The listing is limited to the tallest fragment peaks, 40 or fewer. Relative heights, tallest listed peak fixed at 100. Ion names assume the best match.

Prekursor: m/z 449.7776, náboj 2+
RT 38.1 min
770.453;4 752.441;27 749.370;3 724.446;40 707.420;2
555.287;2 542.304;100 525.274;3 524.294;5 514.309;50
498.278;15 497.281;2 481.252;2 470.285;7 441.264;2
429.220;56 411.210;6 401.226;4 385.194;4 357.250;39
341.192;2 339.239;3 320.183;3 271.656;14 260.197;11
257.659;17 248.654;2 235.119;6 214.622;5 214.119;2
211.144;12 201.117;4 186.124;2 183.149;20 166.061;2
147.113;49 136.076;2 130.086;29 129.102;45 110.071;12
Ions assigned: 147.11 [y(1)] | 260.20 [y(2)] | 357.25 [y(3)] | 429.22 [b(4)] | 542.30 [b(5)] | 271.66 [b(5)++] | 320.18 [b(6)++] | 752.44 [b(7)] | 129.10 [y(1)-H2O] | 130.09 [y(1)-NH3] | 339.24 [y(3)-H2O] | 411.21 [b(4)-H2O] | 524.29 [b(5)-H2O] | 525.27 [b(5)-NH3] | 401.23 [a(4)] | 514.31 [a(5)] | 724.45 [a(7)] | 441.26 [parent-NH3++] | 183.15 [int(IP-CO)] | 211.14 [int(IP)]
Likeliest peptide: RGNTIPLK
Estimated confidence: 95%
Modifications: none | Chemical formula: C39H71N13O11 | Matched intensity: 84% | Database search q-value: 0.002 | Residues the ladder does not order: R1-T4

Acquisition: The protease used was trypsin. Fragmentation: HCD; instrument: Orbitrap Exploris 480.